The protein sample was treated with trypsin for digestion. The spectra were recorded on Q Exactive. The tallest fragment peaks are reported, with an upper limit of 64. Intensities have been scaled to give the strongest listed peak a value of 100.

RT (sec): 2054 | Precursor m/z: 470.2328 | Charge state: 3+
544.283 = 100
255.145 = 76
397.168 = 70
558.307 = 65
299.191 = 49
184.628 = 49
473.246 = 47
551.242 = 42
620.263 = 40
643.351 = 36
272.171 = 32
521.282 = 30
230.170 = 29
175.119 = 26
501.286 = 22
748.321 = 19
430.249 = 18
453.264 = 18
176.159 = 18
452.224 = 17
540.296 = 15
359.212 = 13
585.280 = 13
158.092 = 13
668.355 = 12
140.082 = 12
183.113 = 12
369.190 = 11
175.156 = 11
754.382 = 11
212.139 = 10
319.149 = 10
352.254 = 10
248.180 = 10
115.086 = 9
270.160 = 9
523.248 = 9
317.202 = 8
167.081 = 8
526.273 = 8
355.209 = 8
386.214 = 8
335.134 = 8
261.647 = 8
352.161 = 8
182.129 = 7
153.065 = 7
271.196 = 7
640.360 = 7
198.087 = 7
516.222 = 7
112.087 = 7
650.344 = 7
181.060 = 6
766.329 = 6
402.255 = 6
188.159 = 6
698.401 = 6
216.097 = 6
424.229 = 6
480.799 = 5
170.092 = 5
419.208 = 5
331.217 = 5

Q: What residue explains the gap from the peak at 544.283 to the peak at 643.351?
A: The distance between the peaks is 99.068, which fits the residue mass of valine (V), 99.068.

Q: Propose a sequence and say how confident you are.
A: [TMT6plex]-S[Phospho]PGSQVASNPR (high)

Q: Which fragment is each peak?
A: 544.283 (y5); 255.145 (y2-NH3); 397.168 (b1); 473.246 (y4); 551.242 (b3); 620.263 (b4-H2O); 643.351 (y6); 272.171 (y2); 230.170 (whole tag); 175.119 (y1); 748.321 (b5-H2O); 453.264 (b3-H3PO4); 540.296 (b4-H3PO4); 158.092 (y1-NH3); 668.355 (b5-H3PO4); 369.190 (y3-NH3); 754.382 (y7-NH3); 523.248 (a3); 526.273 (y5-H2O); 386.214 (y3); 198.087 (internal-SQ-H2O); 112.087 (imm R-NH3); 766.329 (b5); 216.097 (internal-SQ)

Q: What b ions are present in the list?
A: b1, b3 and b5.

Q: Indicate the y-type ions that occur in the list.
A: y1, y2, y3, y4, y5 and y6.

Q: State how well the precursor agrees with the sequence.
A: The mass error is +3.9 ppm, as the calculated m/z is 470.2310.

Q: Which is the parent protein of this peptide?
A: 5'-3' exoribonuclease 2 (XRN2, Q9H0D6), residues 448 to 458.